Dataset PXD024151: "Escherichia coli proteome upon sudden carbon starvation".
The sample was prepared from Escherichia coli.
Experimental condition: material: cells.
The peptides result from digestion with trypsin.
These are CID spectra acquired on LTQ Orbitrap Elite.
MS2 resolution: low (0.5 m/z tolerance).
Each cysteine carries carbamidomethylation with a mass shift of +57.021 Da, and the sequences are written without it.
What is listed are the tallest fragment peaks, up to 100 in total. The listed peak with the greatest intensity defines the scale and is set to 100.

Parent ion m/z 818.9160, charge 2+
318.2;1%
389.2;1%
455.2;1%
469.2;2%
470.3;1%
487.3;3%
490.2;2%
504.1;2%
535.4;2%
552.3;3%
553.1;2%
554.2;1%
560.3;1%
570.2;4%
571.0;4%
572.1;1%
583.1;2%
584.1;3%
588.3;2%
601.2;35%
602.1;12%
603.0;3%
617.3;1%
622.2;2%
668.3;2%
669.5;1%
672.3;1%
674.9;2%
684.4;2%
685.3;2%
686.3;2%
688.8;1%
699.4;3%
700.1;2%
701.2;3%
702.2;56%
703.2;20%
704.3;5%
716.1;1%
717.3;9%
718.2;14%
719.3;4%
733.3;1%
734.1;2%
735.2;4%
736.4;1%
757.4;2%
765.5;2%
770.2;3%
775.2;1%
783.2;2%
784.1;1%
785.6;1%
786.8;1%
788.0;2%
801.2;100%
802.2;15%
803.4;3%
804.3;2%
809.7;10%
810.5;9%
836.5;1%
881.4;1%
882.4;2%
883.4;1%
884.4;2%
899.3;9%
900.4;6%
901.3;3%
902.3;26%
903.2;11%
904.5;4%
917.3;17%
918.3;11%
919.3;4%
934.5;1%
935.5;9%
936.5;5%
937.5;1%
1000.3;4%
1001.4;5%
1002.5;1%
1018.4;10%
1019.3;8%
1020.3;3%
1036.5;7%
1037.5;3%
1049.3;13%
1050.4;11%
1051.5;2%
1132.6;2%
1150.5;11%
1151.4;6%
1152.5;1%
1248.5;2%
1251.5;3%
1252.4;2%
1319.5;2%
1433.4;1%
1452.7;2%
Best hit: LASNTTFTVTPDANGK [0.99]
Mods: none
Calculated mass: 1635.8104 Da
Explained intensity: 72%
Assignments: {"y6": 601.2, "y7": 702.2, "y8": 801.2, "y9": 902.3, "y10": 1049.3, "y11": 1150.5, "y12": 1251.5, "y14": 1452.7, "b6": 588.3, "b7": 735.2, "b9": 935.5, "b10": 1036.5, "y6-18": 583.1, "y6-17": 584.1, "y7-17": 685.3, "b5-18": 469.2, "b6-18": 570.2, "b7-18": 717.3, "b7-17": 718.2, "b9-18": 917.3, "b10-18": 1018.4, "p-18^2": 809.7, "y6+i": 602.1, "y7+i": 703.2, "b7-17+i": 719.3, "y8+i": 802.2, "y9+i": 903.2, "b9+i": 936.5, "b10+i": 1037.5, "y10+i": 1050.4, "y11+i": 1151.4, "y12+i": 1252.4}